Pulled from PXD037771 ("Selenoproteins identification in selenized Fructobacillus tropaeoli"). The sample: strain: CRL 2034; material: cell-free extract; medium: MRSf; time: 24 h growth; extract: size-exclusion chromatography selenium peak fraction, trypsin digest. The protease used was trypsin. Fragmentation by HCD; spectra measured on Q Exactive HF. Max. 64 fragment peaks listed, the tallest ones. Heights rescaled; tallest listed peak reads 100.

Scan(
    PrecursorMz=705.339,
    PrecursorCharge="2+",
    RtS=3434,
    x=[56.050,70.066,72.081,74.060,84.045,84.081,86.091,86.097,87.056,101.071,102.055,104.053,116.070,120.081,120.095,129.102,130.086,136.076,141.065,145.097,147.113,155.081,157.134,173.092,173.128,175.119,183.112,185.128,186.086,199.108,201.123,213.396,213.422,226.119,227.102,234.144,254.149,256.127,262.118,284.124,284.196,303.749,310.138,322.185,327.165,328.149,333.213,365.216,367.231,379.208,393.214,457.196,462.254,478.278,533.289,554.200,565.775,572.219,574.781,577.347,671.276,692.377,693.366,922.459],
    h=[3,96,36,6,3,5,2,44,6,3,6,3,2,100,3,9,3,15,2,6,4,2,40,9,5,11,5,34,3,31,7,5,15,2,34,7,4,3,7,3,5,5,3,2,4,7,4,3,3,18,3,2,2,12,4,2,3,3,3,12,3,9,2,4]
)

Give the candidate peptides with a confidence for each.
GGFPETEDVVGFR
Confidence: almost certain

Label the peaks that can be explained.
175.12 y1, 322.19 y2, 379.21 y3, 478.28 y4, 577.35 y5, 692.38 y6, 922.46 y8, 574.78 y10²⁺, 262.12 b3, 565.78 y10-H2O²⁺, 87.06 a2, 199.11 PE-CO internal, 227.10 PE internal, 310.14 PET-H2O internal, 328.15 PET internal, 457.20 PETE internal, 572.22 PETED internal, 70.07 immonium P, 72.08 immonium V, 74.06 immonium T, 84.05 immonium E-H2O, 102.06 immonium E, 120.08 immonium F

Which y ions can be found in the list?
y1, y2, y3, y4, y5, y6, y8 and y10.

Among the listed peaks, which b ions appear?
b3.

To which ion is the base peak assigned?
Ion: immonium F. m/z: 120.081. Corresponds to the immonium ion of phenylalanine.